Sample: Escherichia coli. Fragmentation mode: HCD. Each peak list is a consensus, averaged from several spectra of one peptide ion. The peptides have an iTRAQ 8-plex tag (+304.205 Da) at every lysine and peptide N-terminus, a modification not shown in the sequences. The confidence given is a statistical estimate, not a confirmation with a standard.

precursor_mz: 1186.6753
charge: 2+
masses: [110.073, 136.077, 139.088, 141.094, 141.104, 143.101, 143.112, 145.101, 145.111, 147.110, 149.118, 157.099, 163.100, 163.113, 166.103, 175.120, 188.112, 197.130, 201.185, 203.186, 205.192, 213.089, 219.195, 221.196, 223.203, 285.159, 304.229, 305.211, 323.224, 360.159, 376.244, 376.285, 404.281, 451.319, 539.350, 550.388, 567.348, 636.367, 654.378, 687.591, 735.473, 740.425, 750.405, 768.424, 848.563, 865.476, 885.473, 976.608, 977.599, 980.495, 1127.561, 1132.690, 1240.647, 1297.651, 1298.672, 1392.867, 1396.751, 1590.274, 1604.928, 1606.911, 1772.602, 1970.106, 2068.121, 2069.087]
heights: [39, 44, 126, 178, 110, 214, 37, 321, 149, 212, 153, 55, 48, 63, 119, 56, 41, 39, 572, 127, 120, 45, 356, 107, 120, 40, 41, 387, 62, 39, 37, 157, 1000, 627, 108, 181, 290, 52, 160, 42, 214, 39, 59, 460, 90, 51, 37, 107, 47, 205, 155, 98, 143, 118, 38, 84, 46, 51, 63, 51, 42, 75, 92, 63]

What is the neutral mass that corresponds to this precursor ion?
Neutral mass = 2 × (m/z − 1.00728) = 2371.336 Da.

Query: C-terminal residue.
The residue is lysine (K).

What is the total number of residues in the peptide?
It contains 17 residues.

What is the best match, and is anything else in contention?
VYSNPDFIGVQLGGAVK
Conf.: very high

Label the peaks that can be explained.
mz,ion
404.28,b1+
451.32,y1+
768.42,b4+
305.21,cleaved tag
567.35,b2+
735.47,y5+
980.50,b6+
550.39,y2+
654.38,b3+
376.29,a1+
1127.56,b7+
1240.65,b8+
1297.65,b9+
539.35,a2+
976.61,y7+
1132.69,y9+
848.56,y6+
1392.87,y11+
1604.93,y13+
750.41,b4-H2O+
157.10,internal GV
636.37,b3-H2O+
865.48,b5+
977.60,y7+ isotope
1396.75,b10+
213.09,internal PD
136.08,imm. Y
285.16,internal GVQ
740.43,a4+
360.16,internal PDF
1298.67,b9+ isotope

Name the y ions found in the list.
y1, y2, y5, y6, y7, y9, y11 and y13.

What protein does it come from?
Glycerol-3-phosphate dehydrogenase [NAD(P)+] (gpsA, P0A6S7), residues 179 to 195.

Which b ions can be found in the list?
b1, b2, b3, b4, b5, b6, b7, b8, b9 and b10.

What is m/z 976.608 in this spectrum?
The peak at m/z 976.608 is y7+: the last 7 residues (QLGGAVK), charge 1+.